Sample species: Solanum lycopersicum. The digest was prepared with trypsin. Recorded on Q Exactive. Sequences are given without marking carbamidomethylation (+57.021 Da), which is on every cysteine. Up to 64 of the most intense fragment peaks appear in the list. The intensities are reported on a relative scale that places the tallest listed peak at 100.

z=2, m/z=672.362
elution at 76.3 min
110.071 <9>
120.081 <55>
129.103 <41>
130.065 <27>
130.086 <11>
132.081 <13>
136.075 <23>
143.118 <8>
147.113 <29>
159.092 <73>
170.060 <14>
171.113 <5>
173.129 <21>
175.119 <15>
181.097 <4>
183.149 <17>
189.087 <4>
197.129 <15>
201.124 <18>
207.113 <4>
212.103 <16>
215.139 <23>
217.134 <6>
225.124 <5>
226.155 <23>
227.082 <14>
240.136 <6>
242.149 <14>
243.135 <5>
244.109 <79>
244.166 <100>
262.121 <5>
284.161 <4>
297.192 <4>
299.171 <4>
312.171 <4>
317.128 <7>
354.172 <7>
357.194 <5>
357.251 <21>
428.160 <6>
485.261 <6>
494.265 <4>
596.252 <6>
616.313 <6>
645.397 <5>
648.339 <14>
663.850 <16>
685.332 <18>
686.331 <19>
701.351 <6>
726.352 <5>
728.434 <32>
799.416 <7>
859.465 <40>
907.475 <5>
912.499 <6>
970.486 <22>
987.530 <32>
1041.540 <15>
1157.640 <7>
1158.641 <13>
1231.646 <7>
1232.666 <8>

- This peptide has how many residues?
  Residues: 12.

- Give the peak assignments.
  y1-H2O at 129.103, y1-NH3 at 130.086, internal GI-CO at 143.118, y1 at 147.113, immonium W at 159.092, internal GI at 171.113, y2-H2O at 226.155, internal IQ at 242.149, b2 at 244.109, y2 at 244.166, internal GIQ at 299.171, internal QMG at 317.128, b3 at 357.194, y3 at 357.251, y9-H2O++ at 485.261, y9++ at 494.265, p-NH3++ at 663.850, y7 at 728.434, y8 at 859.465, y9 at 987.530, y11 at 1157.640

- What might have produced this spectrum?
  {"WGIQMGQSVLPK": "99%"}